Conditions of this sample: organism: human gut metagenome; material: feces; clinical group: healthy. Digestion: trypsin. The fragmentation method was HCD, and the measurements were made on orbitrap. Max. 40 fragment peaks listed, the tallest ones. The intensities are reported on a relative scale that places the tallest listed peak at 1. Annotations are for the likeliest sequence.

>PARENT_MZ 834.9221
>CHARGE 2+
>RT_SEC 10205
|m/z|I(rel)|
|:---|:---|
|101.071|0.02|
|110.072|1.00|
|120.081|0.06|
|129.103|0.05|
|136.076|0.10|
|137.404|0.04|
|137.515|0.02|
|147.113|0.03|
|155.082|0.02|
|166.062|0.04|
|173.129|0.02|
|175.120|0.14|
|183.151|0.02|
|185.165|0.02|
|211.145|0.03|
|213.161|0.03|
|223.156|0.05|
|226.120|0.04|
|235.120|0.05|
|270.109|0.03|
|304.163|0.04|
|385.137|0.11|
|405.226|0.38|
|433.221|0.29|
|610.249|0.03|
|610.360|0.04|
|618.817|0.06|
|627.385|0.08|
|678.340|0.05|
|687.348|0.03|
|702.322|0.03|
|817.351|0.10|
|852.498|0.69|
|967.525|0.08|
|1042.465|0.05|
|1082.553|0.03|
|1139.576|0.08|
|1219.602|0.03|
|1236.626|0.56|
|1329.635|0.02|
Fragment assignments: y1 at 175.120, y2 at 304.163, y5 at 627.385, y7 at 852.498, y8 at 967.525, y9 at 1082.553, y10 at 1139.576, y11 at 1236.626, y11^2+ at 618.817, y12^2+ at 687.348, b4 at 433.221, b7 at 702.322, b8 at 817.351, b10 at 1042.465, y5-NH3 at 610.360, y11-NH3 at 1219.602, y12-H2O^2+ at 678.340, a2 at 155.082, a4 at 405.226, internal PL-CO at 183.151, internal PL at 211.145, internal PQ at 226.120, internal HP at 235.120, internal PGD at 270.109, internal PGDD at 385.137, internal PGDDPQ at 610.249, imm. Q at 101.071, imm. H at 110.072
First choice: [-17.0265]-QAIHPGDDPQPLIER [firm]
Modifications: cyclisation to pyroglutamate on the N-terminus | Elemental formula: C73H113N21O24 | Monoisotopic mass: 1667.8267 Da | Mass error: +1.7 ppm | Precursor neutral mass: 1667.830 Da | Order not fixed by the main ion series: Q1-I3, P9-Q10, P11-I13